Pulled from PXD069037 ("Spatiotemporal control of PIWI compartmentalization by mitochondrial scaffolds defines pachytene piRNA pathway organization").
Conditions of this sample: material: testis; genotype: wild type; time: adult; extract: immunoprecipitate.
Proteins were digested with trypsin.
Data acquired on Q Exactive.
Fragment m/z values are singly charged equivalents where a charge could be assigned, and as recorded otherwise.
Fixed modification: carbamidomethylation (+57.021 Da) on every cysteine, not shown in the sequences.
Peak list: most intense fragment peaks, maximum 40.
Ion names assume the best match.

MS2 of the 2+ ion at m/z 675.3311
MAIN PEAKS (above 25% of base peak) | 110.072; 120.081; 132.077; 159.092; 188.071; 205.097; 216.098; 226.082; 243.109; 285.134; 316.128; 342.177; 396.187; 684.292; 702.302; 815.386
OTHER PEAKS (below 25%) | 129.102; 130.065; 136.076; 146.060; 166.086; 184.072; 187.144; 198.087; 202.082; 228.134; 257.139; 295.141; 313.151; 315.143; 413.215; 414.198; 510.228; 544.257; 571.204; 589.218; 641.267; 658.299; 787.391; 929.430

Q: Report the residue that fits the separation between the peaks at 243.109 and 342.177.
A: A residue mass of 99.068, that of valine (V), matches the observed gap of 99.068.

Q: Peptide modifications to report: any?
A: Modifications to report: none.

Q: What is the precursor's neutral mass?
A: 1348.648 Da, obtained as 2 × (m/z − 1.00728).

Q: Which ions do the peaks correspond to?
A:
- 120.08: imm. F
- 166.09: y1
- 226.08: b2-NH3
- 243.11: b2
- 295.14: internal NPT-H2O
- 313.15: internal NPT
- 342.18: b3
- 396.19: b4-NH3
- 413.22: b4
- 414.20: internal PTNT
- 544.26: b5
- 641.27: b6-NH3
- 658.30: b6

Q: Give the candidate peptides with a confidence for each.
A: NQVAMNPTNTIF
Confidence: 0.99

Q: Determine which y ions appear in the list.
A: y1.

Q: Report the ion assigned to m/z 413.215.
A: At m/z 413.215: b4, corresponding to the first 4 residues (NQVA), charge 1+.